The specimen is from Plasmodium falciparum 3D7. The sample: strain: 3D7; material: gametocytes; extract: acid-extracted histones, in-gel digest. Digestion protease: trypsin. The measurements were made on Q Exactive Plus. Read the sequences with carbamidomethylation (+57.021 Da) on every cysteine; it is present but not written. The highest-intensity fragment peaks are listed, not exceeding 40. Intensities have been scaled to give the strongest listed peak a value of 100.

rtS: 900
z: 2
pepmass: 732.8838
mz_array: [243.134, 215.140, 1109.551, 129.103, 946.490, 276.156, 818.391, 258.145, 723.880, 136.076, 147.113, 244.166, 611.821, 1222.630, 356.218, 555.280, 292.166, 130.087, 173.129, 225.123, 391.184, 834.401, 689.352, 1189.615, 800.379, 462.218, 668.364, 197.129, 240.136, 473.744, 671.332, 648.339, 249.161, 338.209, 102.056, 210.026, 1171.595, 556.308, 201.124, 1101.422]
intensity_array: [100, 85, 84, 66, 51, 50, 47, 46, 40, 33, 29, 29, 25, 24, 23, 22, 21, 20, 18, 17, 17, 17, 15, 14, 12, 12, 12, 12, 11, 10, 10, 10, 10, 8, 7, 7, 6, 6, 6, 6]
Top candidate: ELIYKENLADEK
Confidence in the match: 0.99
Not ruled out: -
Calculated mass: 1463.7508 Da
Intensity explained: 87%
Protein match: Osmiophilic body protein G377 (PF3D7_1250100, Q8I4T3)
Protein positions: 1687-1698
Organism: Plasmodium falciparum
Precursor neutral mass: 1463.753 Da
Annotation:
b2+ 243.134
a2+ 215.140
y9+ 1109.551
y1-H2O+ 129.103
y8+ 946.490
y2+ 276.156
y7+ 818.391
y2-H2O+ 258.145
p-H2O++ 723.880
imm. Y 136.076
y1+ 147.113
y10++ 611.821
y10+ 1222.630
b3+ 356.218
y9++ 555.280
internal YK 292.166
y1-NH3+ 130.087
b2-H2O+ 225.123
y3+ 391.184
y6+ 689.352
b10+ 1189.615
y7-H2O+ 800.379
y4+ 462.218
y11++ 668.364
y8++ 473.744
y6-H2O+ 671.332
b3-H2O+ 338.209
a1+ 102.056
b10-H2O+ 1171.595